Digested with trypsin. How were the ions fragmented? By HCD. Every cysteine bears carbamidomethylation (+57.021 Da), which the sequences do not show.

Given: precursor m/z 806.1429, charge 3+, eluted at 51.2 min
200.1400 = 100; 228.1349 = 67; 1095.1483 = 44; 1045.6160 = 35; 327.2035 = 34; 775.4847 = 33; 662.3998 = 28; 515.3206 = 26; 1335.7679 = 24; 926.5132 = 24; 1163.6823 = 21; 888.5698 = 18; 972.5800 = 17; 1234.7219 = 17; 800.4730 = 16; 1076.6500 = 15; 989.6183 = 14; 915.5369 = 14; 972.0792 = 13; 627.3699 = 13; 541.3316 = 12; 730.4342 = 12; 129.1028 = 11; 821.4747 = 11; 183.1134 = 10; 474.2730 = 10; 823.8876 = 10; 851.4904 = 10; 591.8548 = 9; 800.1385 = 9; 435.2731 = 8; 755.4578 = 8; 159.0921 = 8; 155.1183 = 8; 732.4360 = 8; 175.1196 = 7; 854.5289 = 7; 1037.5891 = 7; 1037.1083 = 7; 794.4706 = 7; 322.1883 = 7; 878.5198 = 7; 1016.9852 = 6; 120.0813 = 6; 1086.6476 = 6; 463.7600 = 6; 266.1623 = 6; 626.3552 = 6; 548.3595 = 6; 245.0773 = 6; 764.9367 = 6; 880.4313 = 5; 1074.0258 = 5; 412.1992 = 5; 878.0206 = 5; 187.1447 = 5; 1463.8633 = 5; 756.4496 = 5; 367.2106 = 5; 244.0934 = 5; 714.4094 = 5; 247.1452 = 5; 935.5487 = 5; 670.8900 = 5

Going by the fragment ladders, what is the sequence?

The precursor ion at m/z 806.1429 carries charge 3+, so its neutral mass is 2415.407 Da.

y fragments, read from the C-terminus, starting with one water and one proton (19.018):
y1 175.1196: +156.1018 = R
y2 322.1883: +147.0687 = F
y3 435.2731: +113.0848 = L/I
y4 548.3595: +113.0864 = L/I
y5 662.3998: +114.0403 = N
y6 775.4847: +113.0849 = L/I
y7 888.5698: +113.0851 = L/I
y8 989.6183: +101.0485 = T
y9 1076.6500: +87.0317 = S
y10 1163.6823: +87.0323 = S
y11 1234.7219: +71.0396 = A
y12 1335.7679: +101.0460 = T
y13 1463.8633: +128.0954 = K
Subtract the last y ion from the whole peptide (MH+): 952.55 = a gap (residues unknown)

The b ladder begins at 1.007 (a proton) and is read from the N-terminus:
b2 228.1349: +227.1276 = a gap, perhaps A + R, or L/I + N, or Q + V
b3 327.2035: +99.0686 = V
b4 474.2730: +147.0695 = F

b 474.2730 plus y 1463.8633 differs from the neutral mass plus two protons by 479.29 = a gap (residues unknown)

These singly charged ions give only part of the sequence: [gap 227.1276]VF[gap 479.29]KTASSTLLNLLFR. Leu and Ile weigh the same, so both are written L.

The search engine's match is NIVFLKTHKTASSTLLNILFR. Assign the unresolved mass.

227.1276 = NI (calculated 227.127)
479.29 = LKTH (calculated 479.286)
Calculated mass 2415.400 Da; observed 2415.407 Da.

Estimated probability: 99%
Fragment annotation:
  175.1196 y1
  322.1883 y2
  435.2731 y3
  548.3595 y4
  662.3998 y5
  775.4847 y6
  888.5698 y7
  989.6183 y8
  1076.6500 y9
  1163.6823 y10
  1234.7219 y11
  1335.7679 y12
  1463.8633 y13
  732.4360 y13^2
  851.4904 y15^2
  915.5369 y16^2
  972.0792 y17^2
  1045.6160 y18^2
  1095.1483 y19^2
  730.4342 y19^3
  228.1349 b2
  327.2035 b3
  474.2730 b4
  541.3316 b9^2
  591.8548 b10^2
  627.3699 b11^2
  670.8900 b12^2
  714.4094 b13^2
  764.9367 b14^2
  821.4747 b15^2
  878.0206 b16^2
  1037.1083 y18-NH3^2
  935.5487 b8-H2O
  200.1400 a2
  800.1385 prec-H2O^3
  800.4730 prec-NH3^3
  247.1452 VF internal
  266.1623 HK internal
  367.2106 KTH internal
  120.0813 imm. F
  878.5198 b16^2+i
  972.5800 y17^2+i